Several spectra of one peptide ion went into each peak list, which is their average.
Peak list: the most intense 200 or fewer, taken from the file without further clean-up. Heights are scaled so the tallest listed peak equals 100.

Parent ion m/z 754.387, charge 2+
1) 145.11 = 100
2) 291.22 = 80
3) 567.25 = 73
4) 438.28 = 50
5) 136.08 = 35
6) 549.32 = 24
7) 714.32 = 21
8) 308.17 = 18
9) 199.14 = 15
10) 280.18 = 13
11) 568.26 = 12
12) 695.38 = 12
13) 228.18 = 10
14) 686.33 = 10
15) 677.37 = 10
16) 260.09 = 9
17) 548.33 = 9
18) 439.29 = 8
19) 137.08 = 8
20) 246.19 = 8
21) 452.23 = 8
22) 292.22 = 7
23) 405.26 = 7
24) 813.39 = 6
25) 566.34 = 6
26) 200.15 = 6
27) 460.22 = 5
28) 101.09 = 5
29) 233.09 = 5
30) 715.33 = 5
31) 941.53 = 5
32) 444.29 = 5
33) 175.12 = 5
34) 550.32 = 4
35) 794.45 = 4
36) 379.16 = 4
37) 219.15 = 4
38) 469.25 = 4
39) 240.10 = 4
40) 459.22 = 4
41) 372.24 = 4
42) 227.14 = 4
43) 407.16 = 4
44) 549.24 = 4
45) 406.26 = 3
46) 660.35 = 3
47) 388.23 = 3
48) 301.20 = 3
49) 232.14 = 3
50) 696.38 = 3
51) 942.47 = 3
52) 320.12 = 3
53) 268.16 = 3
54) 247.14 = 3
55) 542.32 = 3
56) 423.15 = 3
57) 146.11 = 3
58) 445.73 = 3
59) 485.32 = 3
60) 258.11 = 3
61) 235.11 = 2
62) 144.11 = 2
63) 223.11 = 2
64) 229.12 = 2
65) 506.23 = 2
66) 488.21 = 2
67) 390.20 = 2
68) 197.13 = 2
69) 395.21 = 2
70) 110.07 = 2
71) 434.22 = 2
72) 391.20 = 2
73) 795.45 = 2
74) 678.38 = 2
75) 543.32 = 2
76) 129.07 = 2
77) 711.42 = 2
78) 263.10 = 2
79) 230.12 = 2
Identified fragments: y1 at 291.22, y2 at 438.28, y3 at 566.34, y4 at 695.38, y5 at 794.45, y6 at 941.53, b1 at 308.17, b2 at 395.21, b3 at 452.23, b4 at 567.25, b5 at 714.32, b6 at 813.39, y3-H2O at 548.33, y3-NH3 at 549.32, y4-H2O at 677.37, b3-H2O at 434.22, b4-H2O at 549.24, a1 at 280.18, a5 at 686.33, internal-FV-CO at 219.15, internal-VE at 229.12, internal-DF-CO at 235.11, internal-EQ-H2O at 240.10, internal-FV at 247.14, internal-EQ at 258.11, internal-SGD at 260.09, internal-DF at 263.10, internal-GDF at 320.12, internal-SGDF at 407.16, immonium Y at 136.08, intact tag at 145.11, immonium Y isotope at 137.08, intact tag isotope at 146.11, y1 isotope at 292.22, y2 isotope at 439.29, y3-NH3 isotope at 550.32, b4 isotope at 568.26, y4-H2O isotope at 678.38, y4 isotope at 696.38, b5 isotope at 715.33, y5 isotope at 795.45
Proposed sequence: (+144.10)-YSGDFVEQFK(+144.10)
Confidence: confident
Explained intensity: 80%
Bonds covered: 9 of 9
Protein: Phosphoglucan, water dikinase, chloroplastic (GWD3, Q6ZY51)
Protein positions: 417-426
Taxon: Arabidopsis thaliana

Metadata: Biological source: Arabidopsis thaliana. The experiment used HCD for fragmentation.